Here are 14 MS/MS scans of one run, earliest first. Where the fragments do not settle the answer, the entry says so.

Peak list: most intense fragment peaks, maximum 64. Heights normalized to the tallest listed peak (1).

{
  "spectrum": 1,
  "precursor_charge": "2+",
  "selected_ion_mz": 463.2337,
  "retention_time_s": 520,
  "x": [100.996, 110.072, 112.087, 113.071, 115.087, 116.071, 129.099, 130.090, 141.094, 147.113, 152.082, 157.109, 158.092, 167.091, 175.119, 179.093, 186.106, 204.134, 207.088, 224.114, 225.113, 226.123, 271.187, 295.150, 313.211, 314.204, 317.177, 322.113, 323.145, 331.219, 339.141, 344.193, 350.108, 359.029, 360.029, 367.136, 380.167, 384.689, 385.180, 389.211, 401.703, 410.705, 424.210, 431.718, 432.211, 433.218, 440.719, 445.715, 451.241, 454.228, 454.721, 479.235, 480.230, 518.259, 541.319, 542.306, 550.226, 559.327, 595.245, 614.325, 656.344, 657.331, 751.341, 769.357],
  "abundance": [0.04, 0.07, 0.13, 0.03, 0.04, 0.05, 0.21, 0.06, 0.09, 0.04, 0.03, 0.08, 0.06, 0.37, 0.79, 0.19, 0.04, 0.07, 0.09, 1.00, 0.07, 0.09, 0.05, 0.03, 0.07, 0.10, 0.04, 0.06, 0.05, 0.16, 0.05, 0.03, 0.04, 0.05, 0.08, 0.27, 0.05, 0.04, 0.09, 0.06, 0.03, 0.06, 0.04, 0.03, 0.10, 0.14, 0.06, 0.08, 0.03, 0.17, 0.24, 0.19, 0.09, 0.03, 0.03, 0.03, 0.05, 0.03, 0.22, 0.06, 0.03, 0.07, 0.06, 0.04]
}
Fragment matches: nothing assigned
Call: no peptide assigned
Measured neutral mass: 924.453 Da

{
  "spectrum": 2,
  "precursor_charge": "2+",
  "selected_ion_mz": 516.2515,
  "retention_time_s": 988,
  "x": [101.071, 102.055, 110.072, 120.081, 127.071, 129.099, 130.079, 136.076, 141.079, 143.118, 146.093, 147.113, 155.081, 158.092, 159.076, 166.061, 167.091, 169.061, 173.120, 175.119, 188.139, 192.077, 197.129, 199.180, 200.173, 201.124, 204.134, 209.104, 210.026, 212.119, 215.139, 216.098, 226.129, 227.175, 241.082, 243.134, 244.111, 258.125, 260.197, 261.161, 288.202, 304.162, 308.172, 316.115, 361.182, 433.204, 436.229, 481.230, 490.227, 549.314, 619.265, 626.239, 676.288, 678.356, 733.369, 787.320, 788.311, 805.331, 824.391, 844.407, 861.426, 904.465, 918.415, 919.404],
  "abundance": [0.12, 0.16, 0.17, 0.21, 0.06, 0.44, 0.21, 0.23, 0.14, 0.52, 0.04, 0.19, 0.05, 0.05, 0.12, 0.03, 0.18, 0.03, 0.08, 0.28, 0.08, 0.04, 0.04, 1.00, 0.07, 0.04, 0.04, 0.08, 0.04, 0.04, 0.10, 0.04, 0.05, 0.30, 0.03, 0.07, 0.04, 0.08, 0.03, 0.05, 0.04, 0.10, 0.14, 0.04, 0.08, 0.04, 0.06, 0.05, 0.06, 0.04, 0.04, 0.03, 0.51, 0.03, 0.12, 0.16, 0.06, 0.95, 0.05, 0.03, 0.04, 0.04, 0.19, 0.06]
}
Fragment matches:
Imm-E: 102.055
y1-NH3: 158.092
y1: 175.119
a2: 199.180
internal-LE-CO: 215.139
b2: 227.175
internal-LE: 243.134
internal-EE(cam): 316.115
y2: 361.182
y3: 490.227
y4: 619.265
y5: 676.288
y6-H2O: 787.320
y6-NH3: 788.311
y6: 805.331
y7: 918.415
Call: LLEGEEE(cam)R, probability 30% / LLEGEE(cam)ER, probability 25% / LLEGE(cam)EER, probability 20% / something else, probability 25%
Too few site-determining ions to place the modification firmly.
Measured neutral mass: 1030.488 Da

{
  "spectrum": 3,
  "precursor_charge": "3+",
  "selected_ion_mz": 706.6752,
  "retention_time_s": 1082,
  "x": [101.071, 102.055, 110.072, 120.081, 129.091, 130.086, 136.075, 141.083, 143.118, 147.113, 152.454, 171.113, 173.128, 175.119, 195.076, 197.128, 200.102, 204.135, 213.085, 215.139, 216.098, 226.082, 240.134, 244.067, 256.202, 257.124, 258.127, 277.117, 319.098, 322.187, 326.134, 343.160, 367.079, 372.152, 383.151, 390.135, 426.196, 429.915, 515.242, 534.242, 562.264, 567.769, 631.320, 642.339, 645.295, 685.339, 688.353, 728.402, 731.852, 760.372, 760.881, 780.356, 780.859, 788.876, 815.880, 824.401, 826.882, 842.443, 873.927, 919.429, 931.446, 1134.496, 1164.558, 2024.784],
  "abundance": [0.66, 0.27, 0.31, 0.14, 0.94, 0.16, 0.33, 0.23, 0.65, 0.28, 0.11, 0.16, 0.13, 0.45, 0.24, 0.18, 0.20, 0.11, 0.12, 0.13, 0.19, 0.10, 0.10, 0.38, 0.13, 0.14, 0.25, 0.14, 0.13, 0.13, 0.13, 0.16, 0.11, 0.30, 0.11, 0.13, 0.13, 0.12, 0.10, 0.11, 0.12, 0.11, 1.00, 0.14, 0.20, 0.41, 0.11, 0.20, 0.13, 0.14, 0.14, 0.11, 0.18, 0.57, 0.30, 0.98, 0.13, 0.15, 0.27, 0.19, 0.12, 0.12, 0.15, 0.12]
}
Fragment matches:
a2: 101.071
Imm-H: 110.072
y1: 175.119
b3: 257.124
internal-QDV: 343.160
b4: 372.152
internal-PGAH(cam)N: 534.242
y12^2: 631.320
y13^2: 688.353
y7: 728.402
y14^2: 731.852
y15^2: 760.372
y16-NH3^2: 780.356
y16-NH3^2 13C: 780.859
y16^2: 788.876
y17-NH3^2: 815.880
y17^2: 824.401
y8: 842.443
y18^2: 873.927
y19^2: 931.446
Call: GAQDVAGGSNPGAH(cam)NPSANLAR, probability 70% / something else, probability 30%
Measured neutral mass: 2117.004 Da

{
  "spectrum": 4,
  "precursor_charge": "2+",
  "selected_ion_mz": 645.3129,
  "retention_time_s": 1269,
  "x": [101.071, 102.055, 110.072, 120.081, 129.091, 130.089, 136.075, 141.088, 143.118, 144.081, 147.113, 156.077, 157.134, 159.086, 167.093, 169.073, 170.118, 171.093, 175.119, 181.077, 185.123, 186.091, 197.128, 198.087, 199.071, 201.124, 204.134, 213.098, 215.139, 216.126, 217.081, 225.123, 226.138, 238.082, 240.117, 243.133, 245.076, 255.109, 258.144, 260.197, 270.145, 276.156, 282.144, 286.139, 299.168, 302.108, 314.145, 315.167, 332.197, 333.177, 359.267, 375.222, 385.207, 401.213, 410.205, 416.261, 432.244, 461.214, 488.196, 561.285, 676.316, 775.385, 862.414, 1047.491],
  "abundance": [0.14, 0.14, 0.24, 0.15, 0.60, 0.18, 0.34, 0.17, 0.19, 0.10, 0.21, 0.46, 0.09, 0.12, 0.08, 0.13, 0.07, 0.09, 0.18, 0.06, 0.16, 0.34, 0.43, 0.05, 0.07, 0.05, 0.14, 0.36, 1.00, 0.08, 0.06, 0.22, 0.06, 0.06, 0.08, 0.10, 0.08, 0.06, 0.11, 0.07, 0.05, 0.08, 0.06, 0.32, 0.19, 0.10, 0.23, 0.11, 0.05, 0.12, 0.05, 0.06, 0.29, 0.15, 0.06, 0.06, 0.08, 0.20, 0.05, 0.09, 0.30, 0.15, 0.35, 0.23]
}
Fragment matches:
Imm-Q: 101.071
a1: 102.055
y1: 147.113
a2: 215.139
b2-H2O: 225.123
b2: 243.133
b3-H2O: 282.144
y2-H2O: 315.167
y2: 333.177
b4-H2O: 410.205
y3: 432.244
y4: 561.285
y5: 676.316
y6: 775.385
y7: 862.414
y9: 1047.491
Call: EIGQSVDEVE(cam)K, probability 55% / EIGQSVDE(cam)VEK, probability 15% / something else, probability 30%
Too few site-determining ions to place the modification firmly.
Measured neutral mass: 1288.611 Da

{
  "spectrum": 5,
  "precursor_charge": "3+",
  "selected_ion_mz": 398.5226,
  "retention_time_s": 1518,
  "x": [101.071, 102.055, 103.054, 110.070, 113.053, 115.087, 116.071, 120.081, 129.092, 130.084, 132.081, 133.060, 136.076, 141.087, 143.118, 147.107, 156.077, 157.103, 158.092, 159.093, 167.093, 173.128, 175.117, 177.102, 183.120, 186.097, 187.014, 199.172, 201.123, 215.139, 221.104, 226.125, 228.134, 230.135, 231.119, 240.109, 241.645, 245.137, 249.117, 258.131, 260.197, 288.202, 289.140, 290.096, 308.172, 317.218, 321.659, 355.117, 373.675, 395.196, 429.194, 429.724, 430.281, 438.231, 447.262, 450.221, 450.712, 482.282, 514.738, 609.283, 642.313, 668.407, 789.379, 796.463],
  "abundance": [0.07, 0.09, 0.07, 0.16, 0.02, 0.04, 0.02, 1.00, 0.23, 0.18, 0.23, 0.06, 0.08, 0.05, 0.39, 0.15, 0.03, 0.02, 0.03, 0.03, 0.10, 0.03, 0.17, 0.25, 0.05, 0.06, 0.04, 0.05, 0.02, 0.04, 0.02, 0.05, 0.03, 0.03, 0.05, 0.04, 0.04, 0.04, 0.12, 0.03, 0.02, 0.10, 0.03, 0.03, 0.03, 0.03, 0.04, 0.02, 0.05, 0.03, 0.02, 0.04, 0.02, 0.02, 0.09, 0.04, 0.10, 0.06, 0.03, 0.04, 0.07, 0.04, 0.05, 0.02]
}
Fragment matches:
Imm-Q: 101.071
Imm-E: 102.055
Imm-H: 110.070
Imm-F: 120.081
y1-NH3: 158.092
y1: 175.117
y3^2: 241.645
y2: 288.202
y4^2: 321.659
y5^2: 395.196
y6-NH3^2: 450.712
y3: 482.282
y7-H2O^2: 514.738
y4: 642.313
y5: 789.379
Call: FEQFC(cam)H(cam)LR, probability 90%
Molecular formula: C53H76N16O14S
Intensity explained: 39%
Bond coverage: 5 of 7
Measured neutral mass: 1192.546 Da
Residues the ladder does not order: F1-Q3

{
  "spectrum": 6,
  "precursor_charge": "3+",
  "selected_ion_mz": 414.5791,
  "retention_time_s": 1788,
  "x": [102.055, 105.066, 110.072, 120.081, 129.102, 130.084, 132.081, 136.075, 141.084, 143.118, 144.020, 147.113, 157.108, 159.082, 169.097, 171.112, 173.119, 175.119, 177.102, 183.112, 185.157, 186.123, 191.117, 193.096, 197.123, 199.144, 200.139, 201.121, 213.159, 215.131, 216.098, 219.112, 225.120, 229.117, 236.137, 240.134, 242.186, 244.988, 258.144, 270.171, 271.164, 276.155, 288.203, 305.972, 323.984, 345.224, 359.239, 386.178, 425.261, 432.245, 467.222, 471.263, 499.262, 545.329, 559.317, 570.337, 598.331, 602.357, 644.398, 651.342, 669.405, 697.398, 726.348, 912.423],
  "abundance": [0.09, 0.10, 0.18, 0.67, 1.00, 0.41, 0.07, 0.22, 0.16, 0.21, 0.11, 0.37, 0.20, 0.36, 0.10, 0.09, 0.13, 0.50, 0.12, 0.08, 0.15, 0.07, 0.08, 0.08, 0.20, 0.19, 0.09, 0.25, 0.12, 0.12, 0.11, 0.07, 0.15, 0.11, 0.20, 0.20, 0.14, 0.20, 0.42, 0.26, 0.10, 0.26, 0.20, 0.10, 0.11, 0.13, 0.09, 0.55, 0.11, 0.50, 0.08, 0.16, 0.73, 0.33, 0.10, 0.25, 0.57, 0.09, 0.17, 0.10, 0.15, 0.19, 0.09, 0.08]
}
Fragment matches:
Imm-E: 102.055
y1-H2O: 129.102
y1-NH3: 130.084
y1: 147.113
y2-H2O: 258.144
y2: 276.155
b3: 386.178
y4: 432.245
a4: 471.263
b4: 499.262
y5: 545.329
a5: 570.337
b5: 598.331
y6: 644.398
a6: 669.405
b6: 697.398
Call: (cam)-GRDIVVLGVEK, probability 55% / GRD(cam)IVVLGVEK, probability 10% / something else, probability 35%
Too few site-determining ions to place the modification firmly.
Measured neutral mass: 1240.715 Da

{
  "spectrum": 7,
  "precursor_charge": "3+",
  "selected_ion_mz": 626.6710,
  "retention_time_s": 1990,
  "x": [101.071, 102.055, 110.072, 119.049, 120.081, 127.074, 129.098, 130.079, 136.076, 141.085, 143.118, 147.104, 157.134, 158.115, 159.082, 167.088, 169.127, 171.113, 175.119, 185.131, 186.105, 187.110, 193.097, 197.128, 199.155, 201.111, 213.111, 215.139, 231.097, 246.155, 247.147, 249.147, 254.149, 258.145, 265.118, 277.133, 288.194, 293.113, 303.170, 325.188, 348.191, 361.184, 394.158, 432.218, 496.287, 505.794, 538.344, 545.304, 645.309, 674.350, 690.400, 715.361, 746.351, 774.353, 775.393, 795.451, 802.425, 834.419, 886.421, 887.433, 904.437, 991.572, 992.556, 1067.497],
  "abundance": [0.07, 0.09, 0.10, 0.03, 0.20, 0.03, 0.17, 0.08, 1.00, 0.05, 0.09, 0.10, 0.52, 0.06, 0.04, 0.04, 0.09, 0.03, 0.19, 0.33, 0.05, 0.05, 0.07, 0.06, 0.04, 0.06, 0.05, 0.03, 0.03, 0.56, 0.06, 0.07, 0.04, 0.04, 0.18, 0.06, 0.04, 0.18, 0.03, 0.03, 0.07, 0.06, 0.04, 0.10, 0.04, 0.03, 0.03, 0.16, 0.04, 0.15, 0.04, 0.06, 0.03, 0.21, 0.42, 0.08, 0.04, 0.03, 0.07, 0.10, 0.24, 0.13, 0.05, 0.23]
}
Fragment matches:
Imm-Q: 101.071
Imm-E: 102.055
Imm-H: 110.072
Imm-Y: 136.076
y1: 175.119
y5-H2O^2: 325.188
y8^2: 496.287
y4: 538.344
b5: 645.309
b6: 774.353
y6: 795.451
b7: 887.433
y8: 991.572
Call: (cam)-RPNYGEIPVQEHLLR, probability 30% / something else, probability 70%
Measured neutral mass: 1876.991 Da

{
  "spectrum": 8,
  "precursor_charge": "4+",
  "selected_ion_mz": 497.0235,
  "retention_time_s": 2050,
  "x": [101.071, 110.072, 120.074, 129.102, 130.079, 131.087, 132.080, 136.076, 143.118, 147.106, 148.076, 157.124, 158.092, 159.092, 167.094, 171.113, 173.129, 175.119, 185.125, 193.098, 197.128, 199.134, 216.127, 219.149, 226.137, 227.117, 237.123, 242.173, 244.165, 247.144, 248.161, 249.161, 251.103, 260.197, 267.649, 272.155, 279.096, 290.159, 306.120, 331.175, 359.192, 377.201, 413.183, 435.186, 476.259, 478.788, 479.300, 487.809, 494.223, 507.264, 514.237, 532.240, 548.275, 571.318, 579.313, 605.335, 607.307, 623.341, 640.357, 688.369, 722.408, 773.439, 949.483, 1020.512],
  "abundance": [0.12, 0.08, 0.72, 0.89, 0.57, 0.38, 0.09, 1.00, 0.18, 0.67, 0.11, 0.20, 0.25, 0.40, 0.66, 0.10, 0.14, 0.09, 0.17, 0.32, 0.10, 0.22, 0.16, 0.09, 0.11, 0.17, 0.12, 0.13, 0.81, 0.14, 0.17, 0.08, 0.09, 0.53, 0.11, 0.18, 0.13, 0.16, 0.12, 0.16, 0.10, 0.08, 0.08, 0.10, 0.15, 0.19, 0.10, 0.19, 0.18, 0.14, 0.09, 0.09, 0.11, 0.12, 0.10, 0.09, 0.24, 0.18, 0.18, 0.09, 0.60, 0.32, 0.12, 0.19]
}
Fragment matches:
Imm-Q: 101.071
Imm-H: 110.072
y1-H2O: 129.102
Imm-Y: 136.076
y2: 260.197
b4: 494.223
a5: 579.313
b5: 607.307
y11^2: 640.357
b6-H2O: 688.369
y7: 773.439
Call: SKDYIVALQH(cam)PVTTDIK, probability 35% / something else, probability 65%
Measured neutral mass: 1984.065 Da

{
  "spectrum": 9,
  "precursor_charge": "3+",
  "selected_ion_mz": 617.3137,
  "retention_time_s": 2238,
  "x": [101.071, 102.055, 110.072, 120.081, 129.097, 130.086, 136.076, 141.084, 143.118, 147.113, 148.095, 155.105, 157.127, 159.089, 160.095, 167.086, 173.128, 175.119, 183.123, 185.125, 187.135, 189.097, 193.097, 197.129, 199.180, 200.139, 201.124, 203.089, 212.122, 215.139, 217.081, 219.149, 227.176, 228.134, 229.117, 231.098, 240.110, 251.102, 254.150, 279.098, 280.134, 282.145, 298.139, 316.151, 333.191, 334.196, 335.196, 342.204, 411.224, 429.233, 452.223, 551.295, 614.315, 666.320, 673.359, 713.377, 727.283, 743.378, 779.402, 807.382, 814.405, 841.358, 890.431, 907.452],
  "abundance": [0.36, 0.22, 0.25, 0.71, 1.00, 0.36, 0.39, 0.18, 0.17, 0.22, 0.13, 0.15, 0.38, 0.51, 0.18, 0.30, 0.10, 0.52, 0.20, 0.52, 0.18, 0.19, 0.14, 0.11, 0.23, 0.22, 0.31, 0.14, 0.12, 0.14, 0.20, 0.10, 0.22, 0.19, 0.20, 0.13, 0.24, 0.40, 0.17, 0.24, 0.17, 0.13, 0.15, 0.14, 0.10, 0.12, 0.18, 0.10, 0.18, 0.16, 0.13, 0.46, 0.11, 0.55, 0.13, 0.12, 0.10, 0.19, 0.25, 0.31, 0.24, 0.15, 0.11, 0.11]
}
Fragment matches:
Imm-Q: 101.071
Imm-E: 102.055
Imm-F: 120.081
y1: 175.119
b2: 200.139
internal-DIVT: 429.233
y5: 551.295
b5: 614.315
y6: 666.320
b6: 713.377
y7: 779.402
y8-NH3: 890.431
y8: 907.452
Call: AKE(cam)DIVTEQIDFSAAR, probability 35% / AKED(cam)IVTEQIDFSAAR, probability 20% / (cam)-AKEDIVTEQIDFSAAR, probability 10% / something else, probability 35%
Too few site-determining ions to place the modification firmly.
Measured neutral mass: 1848.919 Da

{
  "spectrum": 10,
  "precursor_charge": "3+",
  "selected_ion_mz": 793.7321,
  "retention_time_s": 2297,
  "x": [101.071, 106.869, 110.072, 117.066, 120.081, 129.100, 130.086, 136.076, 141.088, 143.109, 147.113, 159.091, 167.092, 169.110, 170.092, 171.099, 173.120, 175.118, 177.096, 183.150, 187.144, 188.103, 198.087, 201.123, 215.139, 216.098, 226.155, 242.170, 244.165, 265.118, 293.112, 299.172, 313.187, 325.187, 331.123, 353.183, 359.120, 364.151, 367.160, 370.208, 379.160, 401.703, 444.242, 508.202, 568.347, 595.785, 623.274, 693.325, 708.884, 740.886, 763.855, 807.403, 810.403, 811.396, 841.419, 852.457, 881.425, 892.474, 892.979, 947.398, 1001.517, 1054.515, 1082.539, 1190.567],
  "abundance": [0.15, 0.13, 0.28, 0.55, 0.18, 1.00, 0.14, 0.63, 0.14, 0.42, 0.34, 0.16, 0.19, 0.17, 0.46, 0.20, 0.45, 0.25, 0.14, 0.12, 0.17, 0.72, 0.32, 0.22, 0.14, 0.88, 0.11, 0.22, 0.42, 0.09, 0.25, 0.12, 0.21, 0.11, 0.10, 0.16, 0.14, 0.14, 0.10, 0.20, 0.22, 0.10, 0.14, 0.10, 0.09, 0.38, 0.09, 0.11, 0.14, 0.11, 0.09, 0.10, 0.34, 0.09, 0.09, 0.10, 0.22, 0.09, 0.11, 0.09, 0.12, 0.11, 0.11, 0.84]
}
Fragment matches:
Imm-Q: 101.071
a1: 117.066
y1-NH3: 130.086
Imm-Y: 136.076
y1: 147.113
a2: 188.103
b2-H2O: 198.087
b2: 216.098
y2-H2O: 226.155
y2: 244.165
internal-YE-CO: 265.118
internal-YE: 293.112
internal-GIQ: 299.172
internal-IQA: 313.187
internal-AYE: 364.151
internal-PGPD: 367.160
internal-AGIQ: 370.208
b3: 379.160
y4: 444.242
b4: 508.202
y12^2: 595.785
b14-H2O^2: 740.886
y16-NH3^2: 807.403
y8: 810.403
y9: 881.425
y18-NH3^2: 892.474
y18-NH3^2 13C: 892.979
y21^2: 1082.539
y12: 1190.567
Call: (cam)-SAYEAGIQALKPPDAPGPDEAPK, probability 40% / something else, probability 60%
Measured neutral mass: 2378.174 Da

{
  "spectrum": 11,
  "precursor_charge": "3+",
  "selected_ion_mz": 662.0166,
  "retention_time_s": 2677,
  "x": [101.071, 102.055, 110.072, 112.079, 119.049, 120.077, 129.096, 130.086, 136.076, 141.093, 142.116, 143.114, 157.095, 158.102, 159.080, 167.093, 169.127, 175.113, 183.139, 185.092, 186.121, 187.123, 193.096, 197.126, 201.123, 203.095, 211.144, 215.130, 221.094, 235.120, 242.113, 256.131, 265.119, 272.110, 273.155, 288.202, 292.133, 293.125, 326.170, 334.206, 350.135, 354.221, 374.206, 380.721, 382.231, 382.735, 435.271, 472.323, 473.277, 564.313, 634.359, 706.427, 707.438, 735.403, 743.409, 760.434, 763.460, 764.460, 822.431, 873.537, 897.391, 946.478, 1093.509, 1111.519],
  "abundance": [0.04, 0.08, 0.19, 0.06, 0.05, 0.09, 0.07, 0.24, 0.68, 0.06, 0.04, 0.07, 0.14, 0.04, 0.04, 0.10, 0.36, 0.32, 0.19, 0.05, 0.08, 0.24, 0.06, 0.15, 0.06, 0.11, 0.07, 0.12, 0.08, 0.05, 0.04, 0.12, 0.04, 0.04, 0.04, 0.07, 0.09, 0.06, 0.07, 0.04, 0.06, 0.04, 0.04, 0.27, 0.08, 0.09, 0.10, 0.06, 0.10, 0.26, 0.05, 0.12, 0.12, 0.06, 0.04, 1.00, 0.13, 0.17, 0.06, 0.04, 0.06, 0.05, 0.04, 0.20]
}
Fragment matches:
Imm-E: 102.055
y2: 288.202
internal-DIP: 326.170
y6^2: 380.721
y3: 435.271
y4: 564.313
b5: 634.359
b6: 735.403
y6-NH3: 743.409
y6: 760.434
b7: 822.431
b10-H2O: 1093.509
b10: 1111.519
Call: (cam)-LTSKFTSSSDIPVEFIR, probability 45% / LTSK(cam)FTSSSDIPVEFIR, probability 20% / something else, probability 35%
Too few site-determining ions to place the modification firmly.
Measured neutral mass: 1983.028 Da

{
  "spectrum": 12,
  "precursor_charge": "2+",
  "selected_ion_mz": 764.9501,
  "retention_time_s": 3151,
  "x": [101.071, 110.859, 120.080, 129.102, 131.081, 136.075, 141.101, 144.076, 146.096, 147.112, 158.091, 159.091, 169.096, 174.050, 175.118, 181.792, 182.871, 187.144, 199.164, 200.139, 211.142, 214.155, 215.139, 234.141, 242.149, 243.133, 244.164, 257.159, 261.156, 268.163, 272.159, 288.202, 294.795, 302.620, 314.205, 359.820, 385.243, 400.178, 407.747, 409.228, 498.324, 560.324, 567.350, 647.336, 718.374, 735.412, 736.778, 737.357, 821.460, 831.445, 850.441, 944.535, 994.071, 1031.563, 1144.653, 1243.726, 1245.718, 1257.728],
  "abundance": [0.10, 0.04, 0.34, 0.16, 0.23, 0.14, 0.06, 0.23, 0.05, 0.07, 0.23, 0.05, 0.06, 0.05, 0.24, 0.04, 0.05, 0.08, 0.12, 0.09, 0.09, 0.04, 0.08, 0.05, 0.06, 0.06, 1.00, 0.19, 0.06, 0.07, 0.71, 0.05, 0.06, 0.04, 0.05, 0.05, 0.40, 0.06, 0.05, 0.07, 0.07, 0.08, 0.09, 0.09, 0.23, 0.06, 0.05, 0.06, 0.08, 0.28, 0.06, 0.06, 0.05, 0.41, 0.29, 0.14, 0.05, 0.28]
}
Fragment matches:
a1: 131.081
y1-NH3: 158.091
y1: 175.118
internal-EI-CO: 215.139
internal-EI: 243.133
a2: 244.164
b2: 272.159
internal-LLS: 314.205
b3: 385.243
b4: 498.324
b5-H2O: 567.350
y5: 647.336
y6: 718.374
y7: 831.445
y8: 944.535
y9: 1031.563
y10: 1144.653
y11: 1257.728
Call: (cam)-TLLLSLLATEIER, probability 65% / something else, probability 35%
Measured neutral mass: 1527.886 Da

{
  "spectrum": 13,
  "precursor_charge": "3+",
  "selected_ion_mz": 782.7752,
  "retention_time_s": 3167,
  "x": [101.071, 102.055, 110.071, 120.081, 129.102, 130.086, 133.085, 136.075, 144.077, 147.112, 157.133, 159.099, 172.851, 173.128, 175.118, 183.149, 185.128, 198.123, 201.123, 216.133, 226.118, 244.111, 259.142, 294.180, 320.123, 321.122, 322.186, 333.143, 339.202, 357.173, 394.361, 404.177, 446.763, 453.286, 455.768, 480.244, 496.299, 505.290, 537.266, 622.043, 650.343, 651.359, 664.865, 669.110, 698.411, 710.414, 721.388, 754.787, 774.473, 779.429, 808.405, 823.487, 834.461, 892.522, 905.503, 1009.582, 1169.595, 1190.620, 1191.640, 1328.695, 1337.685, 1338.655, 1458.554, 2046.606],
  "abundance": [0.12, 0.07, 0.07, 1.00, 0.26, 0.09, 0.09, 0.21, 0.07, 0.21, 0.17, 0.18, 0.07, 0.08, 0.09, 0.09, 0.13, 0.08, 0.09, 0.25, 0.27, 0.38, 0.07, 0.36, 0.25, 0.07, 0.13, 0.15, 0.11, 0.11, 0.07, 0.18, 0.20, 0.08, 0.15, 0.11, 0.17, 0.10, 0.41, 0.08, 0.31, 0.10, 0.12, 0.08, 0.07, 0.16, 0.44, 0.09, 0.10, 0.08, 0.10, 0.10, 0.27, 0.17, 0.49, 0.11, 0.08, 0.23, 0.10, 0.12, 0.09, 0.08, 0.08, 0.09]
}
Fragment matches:
Imm-Q: 101.071
Imm-E: 102.055
Imm-F: 120.081
y1-H2O: 129.102
y1-NH3: 130.086
y1: 147.112
internal-IA-CO: 157.133
internal-LS-CO: 173.128
internal-IA: 185.128
internal-LS: 201.123
a2: 216.133
b2-H2O: 226.118
y2: 294.180
internal-FGD: 320.123
internal-PQI: 339.202
internal-GDIA: 357.173
b8-H2O^2: 446.763
b8^2: 455.768
y4: 480.244
b9-H2O^2: 496.299
y5: 537.266
y6: 650.343
b12^2: 664.865
b6: 710.414
y7: 721.388
b7: 823.487
y8: 834.461
b8-H2O: 892.522
y9: 905.503
b9: 1009.582
y12: 1190.620
b12: 1328.695
y13: 1337.685
Call: (cam)-SVKPQILSVFGDIALAIGGEFK, probability 60% / SVK(cam)PQILSVFGDIALAIGGEFK, probability 5% / something else, probability 35%
Too few site-determining ions to place the modification firmly.
Measured neutral mass: 2345.304 Da

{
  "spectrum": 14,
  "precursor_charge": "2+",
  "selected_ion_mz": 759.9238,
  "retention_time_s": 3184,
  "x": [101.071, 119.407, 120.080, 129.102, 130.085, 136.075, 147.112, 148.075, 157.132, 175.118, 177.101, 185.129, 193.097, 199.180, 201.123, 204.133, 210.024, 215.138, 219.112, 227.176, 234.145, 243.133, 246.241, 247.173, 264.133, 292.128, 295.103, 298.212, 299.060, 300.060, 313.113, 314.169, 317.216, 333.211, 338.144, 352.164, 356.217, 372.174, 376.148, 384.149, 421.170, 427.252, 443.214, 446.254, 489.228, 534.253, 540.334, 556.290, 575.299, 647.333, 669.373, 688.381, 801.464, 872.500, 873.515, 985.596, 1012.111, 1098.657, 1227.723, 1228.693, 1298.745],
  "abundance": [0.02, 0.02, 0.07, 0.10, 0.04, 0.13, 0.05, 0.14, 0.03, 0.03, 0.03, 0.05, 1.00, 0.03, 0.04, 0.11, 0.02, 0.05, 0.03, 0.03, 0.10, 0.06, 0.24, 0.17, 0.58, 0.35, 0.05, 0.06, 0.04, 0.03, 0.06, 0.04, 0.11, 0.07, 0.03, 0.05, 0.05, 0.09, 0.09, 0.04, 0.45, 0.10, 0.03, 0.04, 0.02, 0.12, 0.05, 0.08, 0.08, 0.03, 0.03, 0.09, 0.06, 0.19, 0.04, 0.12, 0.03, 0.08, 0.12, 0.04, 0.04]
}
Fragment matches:
y1-H2O: 129.102
y1-NH3: 130.085
Imm-Y: 136.075
y1: 147.112
internal-LA-CO: 157.132
internal-LA: 185.129
a1: 193.097
internal-LL-CO: 199.180
y2: 204.133
internal-EL-CO: 215.138
internal-LL: 227.176
internal-EL: 243.133
a2: 264.133
b2: 292.128
internal-LLA: 298.212
internal-AEL: 314.169
y3: 317.216
internal-ELL: 356.217
internal-IEE: 372.174
b3: 421.170
internal-AELL: 427.252
y4: 446.254
b4: 534.253
y5: 575.299
b5: 647.333
y6: 688.381
y7: 801.464
y8: 872.500
y9: 985.596
y10: 1098.657
y11: 1227.723
y12: 1298.745
Call: (cam)-YAELLAIIEELGK, probability 90%
Molecular formula: C70H115N15O22
Intensity explained: 73%
Bond coverage: 12 of 12
Measured neutral mass: 1517.833 Da
Residues the ladder does not order: none

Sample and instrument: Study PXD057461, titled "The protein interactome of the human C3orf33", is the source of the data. Sample: Homo sapiens. The study maps the protein interaction partners of the poorly characterised human protein C3orf33. U2OS cells stably expressing C3orf33 with an N-terminal or C-terminal 3xFlag tag were used for anti-Flag affinity purification followed by mass spectrometry. Conditions of this sample: strain: U2OS; material: cells; genotype: stable expression of 3xFlag-tagged C3orf33; treatment: anti-Flag affinity purification; medium: DMEM high glucose with 10% FBS; extract: anti-Flag bead eluate (3xFlag peptide competition). Digestion enzyme: trypsin. Data acquired on Q Exactive.